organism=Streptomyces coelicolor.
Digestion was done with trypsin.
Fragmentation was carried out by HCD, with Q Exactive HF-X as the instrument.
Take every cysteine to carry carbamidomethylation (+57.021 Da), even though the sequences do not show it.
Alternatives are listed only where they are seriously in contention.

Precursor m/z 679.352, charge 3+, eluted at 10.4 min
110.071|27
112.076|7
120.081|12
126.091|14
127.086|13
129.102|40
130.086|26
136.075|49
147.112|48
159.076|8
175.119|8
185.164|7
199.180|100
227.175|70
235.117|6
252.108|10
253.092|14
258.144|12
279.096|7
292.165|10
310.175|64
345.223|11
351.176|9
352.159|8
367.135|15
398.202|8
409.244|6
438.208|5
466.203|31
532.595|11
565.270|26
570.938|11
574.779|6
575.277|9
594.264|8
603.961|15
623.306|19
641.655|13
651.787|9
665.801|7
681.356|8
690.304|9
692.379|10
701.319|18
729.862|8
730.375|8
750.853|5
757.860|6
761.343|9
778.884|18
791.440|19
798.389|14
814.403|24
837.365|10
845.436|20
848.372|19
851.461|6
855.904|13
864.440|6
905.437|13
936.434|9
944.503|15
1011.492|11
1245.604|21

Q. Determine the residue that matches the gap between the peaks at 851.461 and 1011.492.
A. The step is 160.031; cysteine (C) with carbamidomethylation has residue mass 160.031 and matches it.

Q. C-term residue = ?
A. Residue: lysine (K).

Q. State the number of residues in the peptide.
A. Length: 17 residues.

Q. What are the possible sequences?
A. LLVDHNVPHCK[Acetyl]SNAVYK (near certain, 99%)

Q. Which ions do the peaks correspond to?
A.
110.07 → immonium H
126.09 → immonium K(ac)-NH3
129.10 → y1-H2O
130.09 → y1-NH3
136.08 → immonium Y
147.11 → y1
199.18 → a2
227.18 → b2
235.12 → PH internal
252.11 → HN internal
253.09 → DH internal
258.14 → K[Acetyl]S internal
292.17 → y2-H2O
310.18 → y2
351.18 → HNV internal
352.16 → VDH internal
367.14 → DHN internal
409.24 → y3
466.20 → VDHN internal
570.94 → y14 3+
574.78 → y9 2+
575.28 → y9 2+ iso1
603.96 → y15 3+
623.31 → y10 2+
641.66 → y16 3+
681.36 → y6
729.86 → y12 2+
778.88 → b13 2+
791.44 → b7
798.39 → y13 2+
814.40 → b14 2+
851.46 → y7
855.90 → y14 2+
905.44 → y15 2+
1011.49 → y8
1245.60 → y10